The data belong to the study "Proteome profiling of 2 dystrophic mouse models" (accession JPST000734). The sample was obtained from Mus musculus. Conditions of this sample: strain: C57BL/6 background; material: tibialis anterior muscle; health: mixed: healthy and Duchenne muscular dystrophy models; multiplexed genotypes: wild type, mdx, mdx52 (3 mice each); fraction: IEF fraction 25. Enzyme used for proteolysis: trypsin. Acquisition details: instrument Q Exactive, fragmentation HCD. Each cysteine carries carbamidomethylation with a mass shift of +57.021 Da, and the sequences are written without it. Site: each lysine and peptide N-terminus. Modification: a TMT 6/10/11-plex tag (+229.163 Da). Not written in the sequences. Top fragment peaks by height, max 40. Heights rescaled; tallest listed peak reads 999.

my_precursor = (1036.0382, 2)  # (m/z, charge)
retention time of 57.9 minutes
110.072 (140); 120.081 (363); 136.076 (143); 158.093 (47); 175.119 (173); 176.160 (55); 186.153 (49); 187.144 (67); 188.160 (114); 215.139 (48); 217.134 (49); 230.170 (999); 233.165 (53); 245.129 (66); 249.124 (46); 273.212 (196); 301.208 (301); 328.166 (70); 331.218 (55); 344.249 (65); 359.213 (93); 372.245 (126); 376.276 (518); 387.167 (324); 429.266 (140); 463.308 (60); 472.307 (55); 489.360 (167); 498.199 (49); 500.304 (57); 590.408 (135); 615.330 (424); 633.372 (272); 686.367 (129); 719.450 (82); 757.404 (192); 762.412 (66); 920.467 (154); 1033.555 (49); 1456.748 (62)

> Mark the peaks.
- 230.170: tag ion
- 615.330: b5
- 120.081: imm(F)
- 301.208: b1
- 633.372: y5
- 273.212: a1
- 757.404: b7
- 175.119: y1
- 920.467: b8
- 136.076: imm(Y)
- 429.266: b3
- 686.367: b6
- 372.245: b2
- 187.144: int TI-CO
- 762.412: y6
- 245.129: int PF
- 344.249: a2
- 1456.748: y12
- 500.304: b4
- 472.307: a4
- 1033.555: b9
- 217.134: int PF-CO
- 215.139: int TI
- 158.093: y1-NH3
- 249.124: int FT

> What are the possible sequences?
1. AAGADAAYIFEEPFTIR	99%